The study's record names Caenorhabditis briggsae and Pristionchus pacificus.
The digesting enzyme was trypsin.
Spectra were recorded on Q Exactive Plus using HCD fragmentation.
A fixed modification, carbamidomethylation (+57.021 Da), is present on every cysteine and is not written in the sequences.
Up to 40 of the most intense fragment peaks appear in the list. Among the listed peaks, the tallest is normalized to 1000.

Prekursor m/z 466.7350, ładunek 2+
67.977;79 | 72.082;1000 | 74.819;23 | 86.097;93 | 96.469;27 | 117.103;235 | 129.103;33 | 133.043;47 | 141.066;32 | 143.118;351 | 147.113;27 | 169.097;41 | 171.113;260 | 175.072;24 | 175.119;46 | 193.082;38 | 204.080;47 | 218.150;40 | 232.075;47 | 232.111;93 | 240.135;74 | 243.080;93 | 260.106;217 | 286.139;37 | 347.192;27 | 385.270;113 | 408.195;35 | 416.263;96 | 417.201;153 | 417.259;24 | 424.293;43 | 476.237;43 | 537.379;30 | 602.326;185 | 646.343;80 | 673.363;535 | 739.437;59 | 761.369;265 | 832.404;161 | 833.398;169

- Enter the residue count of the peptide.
  It has 9 residues.

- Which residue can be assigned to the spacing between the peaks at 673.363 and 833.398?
  Delta = 160.035; match: cysteine (C) with carbamidomethylation (residue mass 160.031).

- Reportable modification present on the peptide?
  The answer is no.

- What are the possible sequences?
  VCAGEGIAR 99%

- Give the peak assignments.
  72.08 = immonium V | 86.10 = immonium L/I | 133.04 = immonium C(cam) | 143.12 = internal GI-28 | 171.11 = internal GI | 175.12 = y1 | 204.08 = internal CA-28 | 232.08 = internal CA | 232.11 = a2 | 260.11 = b2 | 408.20 = y8-18^2+ | 416.26 = y4 | 417.20 = y8^2+ | 602.33 = y6 | 673.36 = y7 | 833.40 = y8

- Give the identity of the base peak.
  Assignment for m/z 72.082: immonium V, i.e. the immonium ion of valine.

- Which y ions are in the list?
  y1, y4, y6, y7 and y8.

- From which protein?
  guanylate cyclase (WBGene00111753, A0A2A6CLU8, Pristionchus pacificus), residues 455 to 463; number of other genes with the same peptide: 3.